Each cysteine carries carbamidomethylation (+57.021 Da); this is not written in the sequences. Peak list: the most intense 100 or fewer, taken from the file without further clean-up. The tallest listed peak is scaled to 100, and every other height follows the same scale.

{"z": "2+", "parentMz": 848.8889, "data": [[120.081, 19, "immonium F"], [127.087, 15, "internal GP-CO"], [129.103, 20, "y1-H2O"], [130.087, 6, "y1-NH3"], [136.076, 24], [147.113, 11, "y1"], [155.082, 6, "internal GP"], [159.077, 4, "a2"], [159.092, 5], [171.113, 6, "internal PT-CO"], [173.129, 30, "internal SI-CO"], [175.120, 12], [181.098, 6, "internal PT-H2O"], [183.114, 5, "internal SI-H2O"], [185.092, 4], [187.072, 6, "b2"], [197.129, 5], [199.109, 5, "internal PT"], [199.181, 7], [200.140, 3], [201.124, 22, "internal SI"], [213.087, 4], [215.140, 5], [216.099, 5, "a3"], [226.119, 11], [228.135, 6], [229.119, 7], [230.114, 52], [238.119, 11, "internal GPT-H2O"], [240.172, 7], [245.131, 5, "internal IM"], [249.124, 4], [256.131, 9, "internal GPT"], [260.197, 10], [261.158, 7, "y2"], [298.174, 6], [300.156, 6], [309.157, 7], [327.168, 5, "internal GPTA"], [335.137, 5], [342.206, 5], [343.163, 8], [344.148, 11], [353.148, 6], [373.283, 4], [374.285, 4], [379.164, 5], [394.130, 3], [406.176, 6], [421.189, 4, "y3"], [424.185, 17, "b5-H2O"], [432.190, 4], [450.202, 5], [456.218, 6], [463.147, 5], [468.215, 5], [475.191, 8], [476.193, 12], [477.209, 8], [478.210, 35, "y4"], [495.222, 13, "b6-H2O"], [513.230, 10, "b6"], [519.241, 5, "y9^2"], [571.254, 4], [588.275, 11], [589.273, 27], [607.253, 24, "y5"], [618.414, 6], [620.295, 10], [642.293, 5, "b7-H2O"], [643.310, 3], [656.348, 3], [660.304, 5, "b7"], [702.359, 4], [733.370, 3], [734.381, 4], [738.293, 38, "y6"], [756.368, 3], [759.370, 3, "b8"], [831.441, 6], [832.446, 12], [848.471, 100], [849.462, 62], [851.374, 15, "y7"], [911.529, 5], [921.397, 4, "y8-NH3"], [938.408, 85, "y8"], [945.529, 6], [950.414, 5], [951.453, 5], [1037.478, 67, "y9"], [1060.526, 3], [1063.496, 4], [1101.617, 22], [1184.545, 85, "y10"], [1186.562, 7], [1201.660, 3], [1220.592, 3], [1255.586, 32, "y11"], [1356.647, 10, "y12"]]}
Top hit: ADGPTAFVSIMEGCNK
Confidence: 99%
PTMs: only the fixed ones
Chemical formula: C71H113N19O25S2
Theoretical neutral mass: 1695.7596 Da
Error: +2.1 ppm
Share of listed intensity explained: 52%
From protein: tRNA-2-methylthio-N(6)-dimethylallyladenosine synthase (miaB, A0A2J0NT78)
Observed mass: 1695.763 Da

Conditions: In terms of species, the sample is from Enterobacter cloacae. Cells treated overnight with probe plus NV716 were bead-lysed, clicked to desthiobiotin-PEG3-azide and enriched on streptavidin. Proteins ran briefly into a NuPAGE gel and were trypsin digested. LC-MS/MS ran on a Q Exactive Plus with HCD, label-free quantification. Conditions of this sample: strain: ATCC 23355; material: cell lysate; extract: streptavidin enrichment of click-labelled proteins. The proteins underwent trypsin digestion. The experiment used Q Exactive Plus as its mass spectrometer. Fragment m/z values are singly charged equivalents where a charge could be assigned, and as recorded otherwise.